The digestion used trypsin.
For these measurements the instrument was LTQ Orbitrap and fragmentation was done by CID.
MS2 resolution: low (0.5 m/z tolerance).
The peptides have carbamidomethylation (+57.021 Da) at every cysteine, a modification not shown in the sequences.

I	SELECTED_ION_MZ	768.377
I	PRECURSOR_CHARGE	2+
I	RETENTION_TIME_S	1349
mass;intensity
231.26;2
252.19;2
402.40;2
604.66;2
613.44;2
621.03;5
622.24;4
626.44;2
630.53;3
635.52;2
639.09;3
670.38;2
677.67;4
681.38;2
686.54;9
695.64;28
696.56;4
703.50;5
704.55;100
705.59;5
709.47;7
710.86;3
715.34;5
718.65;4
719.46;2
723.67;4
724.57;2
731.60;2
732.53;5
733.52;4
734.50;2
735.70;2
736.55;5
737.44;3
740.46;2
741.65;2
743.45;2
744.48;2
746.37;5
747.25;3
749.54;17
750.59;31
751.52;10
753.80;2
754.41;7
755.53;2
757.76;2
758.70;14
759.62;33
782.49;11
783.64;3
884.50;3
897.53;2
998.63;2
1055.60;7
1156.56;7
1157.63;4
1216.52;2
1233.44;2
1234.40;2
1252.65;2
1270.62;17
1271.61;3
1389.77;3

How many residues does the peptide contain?
It contains 14 residues.

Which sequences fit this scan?
KHNTGTDFSNSSIK (almost certain, 99%)

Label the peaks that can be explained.
704.55: y13^2+, 759.62: precursor-18^2+, 695.64: b13^2+ or y13-18^2+, 1270.62: y12, 782.49: y7, 686.54: b13-18^2+, 1055.60: y10, 754.41: b7, 1156.56: y11, 1157.63: y11 isotope, 1271.61: y12 isotope, 884.50: b8-17, 783.64: y7 isotope, 897.53: y8, 635.52: y6, 755.53: b7 isotope, 1252.65: y12-18